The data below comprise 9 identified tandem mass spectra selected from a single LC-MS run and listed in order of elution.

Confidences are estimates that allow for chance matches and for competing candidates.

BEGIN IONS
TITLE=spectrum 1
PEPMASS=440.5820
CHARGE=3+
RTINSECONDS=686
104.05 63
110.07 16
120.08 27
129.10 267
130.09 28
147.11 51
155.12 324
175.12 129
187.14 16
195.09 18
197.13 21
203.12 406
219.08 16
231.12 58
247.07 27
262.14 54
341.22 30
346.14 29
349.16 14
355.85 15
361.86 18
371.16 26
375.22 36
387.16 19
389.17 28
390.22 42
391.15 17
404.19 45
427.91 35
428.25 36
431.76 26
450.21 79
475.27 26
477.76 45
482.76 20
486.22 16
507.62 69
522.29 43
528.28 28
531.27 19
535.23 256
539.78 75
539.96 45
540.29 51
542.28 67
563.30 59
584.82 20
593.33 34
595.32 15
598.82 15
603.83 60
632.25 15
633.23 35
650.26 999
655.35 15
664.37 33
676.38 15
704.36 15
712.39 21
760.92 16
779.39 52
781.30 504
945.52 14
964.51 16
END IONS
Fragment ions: y(1) 147.11, y(2) 262.14, y(3) 375.22, y(4) 522.29, y(5) 593.33, y(6) 664.37, y(7) 779.39, y(9) 964.51, y(9)++ 482.76, y(10)++ 539.78, y(11)++ 603.83, b(9) 945.52, y(1)-H2O 129.10, y(1)-NH3 130.09, y(10)-NH3++ 531.27, y(11)-NH3++ 595.32, imm. F 120.08
Top candidate: LKNGKDAAFLDK
Estimated confidence: 0.90
Alternatives: none close
Mass error: -0.2 ppm; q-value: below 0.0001; Organism: Akkermansia muciniphila
Apparently also in the isolation window: VMDMNDR [z=2] - y(1) 175.12, b(2) 231.12, b(3) 346.14, y(3) 404.19, y(4) 535.23, y(5) 650.26, y(6) 781.30

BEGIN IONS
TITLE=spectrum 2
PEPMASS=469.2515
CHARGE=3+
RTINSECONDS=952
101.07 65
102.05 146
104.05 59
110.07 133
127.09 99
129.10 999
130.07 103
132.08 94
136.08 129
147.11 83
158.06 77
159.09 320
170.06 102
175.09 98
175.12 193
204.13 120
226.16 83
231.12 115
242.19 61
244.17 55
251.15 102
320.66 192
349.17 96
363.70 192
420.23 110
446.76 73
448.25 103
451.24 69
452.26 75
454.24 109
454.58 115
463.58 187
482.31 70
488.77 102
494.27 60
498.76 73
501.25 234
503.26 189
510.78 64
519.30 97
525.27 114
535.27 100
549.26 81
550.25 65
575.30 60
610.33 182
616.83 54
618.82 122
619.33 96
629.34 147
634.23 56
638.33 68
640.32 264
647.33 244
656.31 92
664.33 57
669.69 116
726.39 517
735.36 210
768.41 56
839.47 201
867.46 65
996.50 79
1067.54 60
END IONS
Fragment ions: y(1) 175.12, y(3) 501.25, y(4) 629.34, y(5) 726.39, y(5)++ 363.70, y(6) 839.47, y(7)++ 488.77, y(9)++ 610.33, b(4)-H2O 549.26, b(4)-NH3 550.25, prec-NH3+++ 463.58, DKHL internal 494.27, imm. H 110.07, imm. Y 136.08, imm. W 159.09
Top candidate: WDKHLPKYYR
Estimated confidence: 0.99
Alternatives: none close
Mass error: +1.7 ppm; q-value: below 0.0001; Organism: Akkermansia muciniphila

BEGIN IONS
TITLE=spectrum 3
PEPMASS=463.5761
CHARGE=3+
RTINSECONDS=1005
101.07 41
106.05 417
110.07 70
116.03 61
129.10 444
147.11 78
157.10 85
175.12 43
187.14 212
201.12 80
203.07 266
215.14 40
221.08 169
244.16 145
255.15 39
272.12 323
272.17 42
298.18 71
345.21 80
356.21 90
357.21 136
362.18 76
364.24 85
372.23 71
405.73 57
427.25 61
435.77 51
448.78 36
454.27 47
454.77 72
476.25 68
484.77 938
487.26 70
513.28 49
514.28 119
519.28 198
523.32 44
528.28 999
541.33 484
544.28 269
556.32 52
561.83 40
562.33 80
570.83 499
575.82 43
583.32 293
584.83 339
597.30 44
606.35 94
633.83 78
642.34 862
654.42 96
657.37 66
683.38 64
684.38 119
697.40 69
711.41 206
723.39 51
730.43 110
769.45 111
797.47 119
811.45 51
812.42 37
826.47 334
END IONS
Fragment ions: y(1) 106.05, y(2) 221.08, b(7)++ 427.25, b(8)++ 484.77, b(9)++ 528.28, b(10)++ 584.83, b(11)++ 642.34, y(2)-H2O 203.07, b(6)-NH3 723.39, b(8)-NH3++ 476.25, b(9)-H2O++ 519.28, b(10)-H2O++ 575.82, b(11)-NH3++ 633.83, SL internal 201.12, INRE internal 513.28
Top candidate: RINREAIDSLDS
Estimated confidence: 0.90
Alternatives: none close
Mass error: +0.7 ppm; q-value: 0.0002; Organism: Akkermansia muciniphila
Apparently also in the isolation window: LLHPTPALGSQPR [z=3] - y(1) 175.12, y(2) 272.17, b(3) 364.24, y(4) 487.26, y(5) 544.28, y(6) 657.37, b(7) 730.43

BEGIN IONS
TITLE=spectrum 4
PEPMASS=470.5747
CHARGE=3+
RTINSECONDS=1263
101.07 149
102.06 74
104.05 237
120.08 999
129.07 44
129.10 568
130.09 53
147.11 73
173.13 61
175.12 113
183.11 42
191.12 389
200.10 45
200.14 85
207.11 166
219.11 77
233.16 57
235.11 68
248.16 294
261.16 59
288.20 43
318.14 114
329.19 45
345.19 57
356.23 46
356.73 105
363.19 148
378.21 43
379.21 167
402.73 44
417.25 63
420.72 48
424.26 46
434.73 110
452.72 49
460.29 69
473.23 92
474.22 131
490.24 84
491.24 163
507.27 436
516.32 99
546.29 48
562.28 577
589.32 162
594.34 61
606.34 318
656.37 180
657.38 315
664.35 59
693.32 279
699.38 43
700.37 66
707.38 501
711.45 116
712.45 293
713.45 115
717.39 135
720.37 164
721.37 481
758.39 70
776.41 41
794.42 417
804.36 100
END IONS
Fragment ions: y(1) 147.11, y(2) 248.16, y(3) 363.19, y(4) 491.24, y(5) 562.28, y(6) 693.32, b(2) 200.14, b(4) 460.29, b(6) 717.39, y(1)-H2O 129.10, y(1)-NH3 130.09, y(4)-H2O 473.23, y(4)-NH3 474.22, b(2)-NH3 183.11, b(6)-H2O 699.38, b(6)-NH3 700.37, imm. Q 101.07, imm. E 102.06, imm. M 104.05, imm. F 120.08
Top candidate: AKLFEQMAQDTK
Estimated confidence: 0.99
Alternatives: none close
Mass error: +0.2 ppm; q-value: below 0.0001; Organism: Akkermansia muciniphila

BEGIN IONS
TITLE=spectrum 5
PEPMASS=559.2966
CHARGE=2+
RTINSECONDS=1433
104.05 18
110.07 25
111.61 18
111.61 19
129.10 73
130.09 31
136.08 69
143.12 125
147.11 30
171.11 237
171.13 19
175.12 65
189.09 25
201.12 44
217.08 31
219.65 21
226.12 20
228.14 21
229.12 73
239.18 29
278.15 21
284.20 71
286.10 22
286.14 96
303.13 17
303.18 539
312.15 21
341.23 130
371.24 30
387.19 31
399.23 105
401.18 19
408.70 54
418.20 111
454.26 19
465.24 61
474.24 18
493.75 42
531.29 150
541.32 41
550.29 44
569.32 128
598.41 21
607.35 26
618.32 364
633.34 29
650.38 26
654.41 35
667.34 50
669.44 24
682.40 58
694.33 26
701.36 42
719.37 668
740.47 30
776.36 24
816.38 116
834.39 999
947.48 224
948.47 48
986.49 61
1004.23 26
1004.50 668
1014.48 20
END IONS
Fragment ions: y(1) 175.12, y(2) 303.18, y(3) 418.20, y(4) 531.29, y(5) 618.32, y(6) 719.37, y(7) 834.39, y(8) 947.48, y(8)++ 474.24, y(9) 1004.50, b(2) 171.11, b(3) 284.20, b(4) 399.23, y(3)-NH3 401.18, y(6)-H2O 701.36, y(7)-H2O 816.38, y(7)-H2O++ 408.70, y(8)-H2O++ 465.24, y(9)-H2O 986.49, y(9)-H2O++ 493.75, a(2) 143.12, prec-H2O++ 550.29, TS internal 189.09, SL internal 201.12, DT internal 217.08, LD internal 229.12, GLD internal 286.14, GLDT internal 387.19
Top candidate: LGLDTSLDQR
Estimated confidence: 0.99
Alternatives: none close
Mass error: +1.0 ppm; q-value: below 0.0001; Organism: Akkermansia muciniphila

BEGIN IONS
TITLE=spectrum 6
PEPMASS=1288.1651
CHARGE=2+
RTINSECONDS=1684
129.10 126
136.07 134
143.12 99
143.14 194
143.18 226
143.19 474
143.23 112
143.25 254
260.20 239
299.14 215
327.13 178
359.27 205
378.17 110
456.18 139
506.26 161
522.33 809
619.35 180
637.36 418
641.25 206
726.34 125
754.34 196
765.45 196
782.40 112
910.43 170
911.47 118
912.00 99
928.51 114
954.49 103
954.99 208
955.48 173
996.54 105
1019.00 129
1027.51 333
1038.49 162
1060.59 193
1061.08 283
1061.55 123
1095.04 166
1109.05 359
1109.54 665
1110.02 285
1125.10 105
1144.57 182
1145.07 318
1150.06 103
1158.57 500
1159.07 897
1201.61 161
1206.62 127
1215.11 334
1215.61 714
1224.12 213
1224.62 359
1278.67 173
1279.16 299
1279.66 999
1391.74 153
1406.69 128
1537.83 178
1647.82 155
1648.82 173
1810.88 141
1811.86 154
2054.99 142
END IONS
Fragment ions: y(2) 260.20, y(3) 359.27, y(4) 522.33, y(5) 637.36, y(6) 765.45, y(7) 928.51, y(12) 1537.83, y(17)++ 996.54, y(18)++ 1060.59, y(19)++ 1125.10, y(20)++ 1206.62, b(2) 327.13, b(3) 456.18, b(5) 641.25, b(6) 754.34, b(8) 910.43, b(9) 1038.49, b(14) 1647.82, b(15) 1810.88, b(17)++ 1027.51, b(18)++ 1109.05, b(19)++ 1158.57, b(20)++ 1215.11, y(1)-H2O 129.10, y(5)-H2O 619.35, b(17)-NH3++ 1019.00, b(19)-NH3++ 1150.06, a(2) 299.14, a(6) 726.34, prec-H2O++ 1279.16, prec-NH3++ 1279.66, DYV internal 378.17, KDYV internal 506.26, imm. Y 136.07, b(19)++ isotope 1159.07, b(20)++ isotope 1215.61, b(14) isotope 1648.82
Top candidate: YYEQGIGVQPNRELYKDYVLK
Estimated confidence: 0.99
Alternatives: none close
Mass error: +1.5 ppm; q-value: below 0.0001; Organism: Akkermansia muciniphila

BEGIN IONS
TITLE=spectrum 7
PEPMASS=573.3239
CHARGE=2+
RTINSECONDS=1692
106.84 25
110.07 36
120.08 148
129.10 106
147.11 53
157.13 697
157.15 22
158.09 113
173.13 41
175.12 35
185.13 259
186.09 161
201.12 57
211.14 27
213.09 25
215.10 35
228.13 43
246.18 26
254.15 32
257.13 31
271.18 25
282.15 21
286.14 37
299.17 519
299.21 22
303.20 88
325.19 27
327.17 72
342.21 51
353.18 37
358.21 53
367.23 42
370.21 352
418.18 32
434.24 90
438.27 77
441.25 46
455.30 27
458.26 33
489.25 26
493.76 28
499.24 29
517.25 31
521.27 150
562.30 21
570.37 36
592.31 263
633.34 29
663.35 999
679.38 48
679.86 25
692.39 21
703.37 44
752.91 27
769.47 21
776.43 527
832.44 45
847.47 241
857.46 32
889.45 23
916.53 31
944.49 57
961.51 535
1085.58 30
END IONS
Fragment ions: y(1) 147.11, y(2) 246.18, y(3) 303.20, y(4) 434.24, y(5) 521.27, y(6) 592.31, y(7) 663.35, y(8) 776.43, y(9) 847.47, y(10) 961.51, b(2) 185.13, b(3) 299.17, b(4) 370.21, y(1)-H2O 129.10, y(10)-NH3 944.49, b(3)-NH3 282.15, b(4)-NH3 353.18, a(2) 157.13, a(3) 271.18, a(4) 342.21, NA-CO internal 158.09, NA internal 186.09, IN internal 228.13
Top candidate: AINAIAASMGVK
Estimated confidence: 0.99
Alternatives: none close
Mass error: +5.1 ppm; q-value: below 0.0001; Organism: Akkermansia muciniphila

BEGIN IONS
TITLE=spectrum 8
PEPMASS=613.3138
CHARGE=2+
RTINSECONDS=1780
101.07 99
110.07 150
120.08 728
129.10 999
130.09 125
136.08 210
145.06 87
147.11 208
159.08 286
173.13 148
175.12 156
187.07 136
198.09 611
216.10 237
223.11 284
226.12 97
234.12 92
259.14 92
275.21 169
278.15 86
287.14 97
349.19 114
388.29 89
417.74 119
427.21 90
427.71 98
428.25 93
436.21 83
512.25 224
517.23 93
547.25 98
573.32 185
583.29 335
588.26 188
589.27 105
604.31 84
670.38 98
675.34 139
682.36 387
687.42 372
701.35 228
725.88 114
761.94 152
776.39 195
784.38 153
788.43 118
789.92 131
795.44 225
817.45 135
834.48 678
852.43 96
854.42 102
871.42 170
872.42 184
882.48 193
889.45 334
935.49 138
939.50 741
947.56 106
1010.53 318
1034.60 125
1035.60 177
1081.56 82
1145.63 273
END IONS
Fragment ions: y(1) 147.11, y(2) 278.15, y(3) 349.19, y(4) 512.25, y(5) 583.29, y(6) 682.36, y(7) 795.44, y(8) 882.48, y(9) 939.50, y(10) 1010.53, y(11) 1081.56, b(2) 145.06, b(3) 216.10, b(4) 287.14, y(1)-H2O 129.10, y(1)-NH3 130.09, b(3)-H2O 198.09, a(4) 259.14, prec-H2O++ 604.31, imm. Y 136.08
Top candidate: GSAAGSLVAYAMK
Estimated confidence: 0.99
Alternatives: none close
Mass error: -3.4 ppm; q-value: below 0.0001; Organism: Akkermansia muciniphila
Apparently also in the isolation window: DASKDALTSIFNGQIKK [z=3] - b(2) 187.07, y(2) 275.21, y(3) 388.29, b(5) 517.23, y(6) 687.42, b(7) 701.35, y(7) 834.48, y(8) 947.56, y(9) 1034.60

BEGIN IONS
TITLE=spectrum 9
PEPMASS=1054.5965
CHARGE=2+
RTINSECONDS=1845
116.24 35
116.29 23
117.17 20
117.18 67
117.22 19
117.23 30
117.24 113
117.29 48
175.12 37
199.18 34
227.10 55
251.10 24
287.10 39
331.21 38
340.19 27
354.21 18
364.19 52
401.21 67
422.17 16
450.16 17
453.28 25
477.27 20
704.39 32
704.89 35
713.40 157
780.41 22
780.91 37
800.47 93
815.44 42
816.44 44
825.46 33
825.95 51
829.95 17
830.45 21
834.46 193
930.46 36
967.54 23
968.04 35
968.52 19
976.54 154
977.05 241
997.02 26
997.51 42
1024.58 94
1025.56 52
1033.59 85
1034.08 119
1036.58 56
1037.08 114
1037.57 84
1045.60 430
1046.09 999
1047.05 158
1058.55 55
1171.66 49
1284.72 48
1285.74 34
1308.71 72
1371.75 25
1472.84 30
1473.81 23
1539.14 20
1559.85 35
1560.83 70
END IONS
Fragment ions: y(1) 175.12, y(3) 331.21, y(7) 800.47, y(13)++ 713.40, y(15)++ 834.46, b(12) 1308.71, b(18)++ 967.54, y(13)-H2O++ 704.39, y(13)-NH3++ 704.89, y(15)-H2O++ 825.46, y(15)-NH3++ 825.95, prec-H2O++ 1045.60, prec-NH3++ 1046.09, EP internal 227.10, IEP internal 340.19, b(18)++ isotope 968.04
Top candidate: LVLDIEPGSRLDAIREGVR
Estimated confidence: 0.90
Alternatives: none close
Mass error: +1.7 ppm; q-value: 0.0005; Organism: Akkermansia muciniphila
Apparently also in the isolation window: DNGYWTSLLKDSQAKPER [z=2] - b(3) 287.10, y(3) 401.21, b(4) 450.16, y(7) 815.44, y(8) 930.46, y(9) 1058.55, y(11) 1284.72, y(12) 1371.75

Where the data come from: The analysed material came from Akkermansia muciniphila ATCC BAA-835. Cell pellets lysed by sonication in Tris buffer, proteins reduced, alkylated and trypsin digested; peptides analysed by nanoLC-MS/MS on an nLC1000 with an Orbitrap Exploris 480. Conditions of this sample: strain: MucT (ATCC BAA-835); material: cells; medium: basal medium; treatment: vehicle control; time: 21 h. Protease for the digest: trypsin. Recorded with HCD fragmentation (instrument: Orbitrap Exploris 480).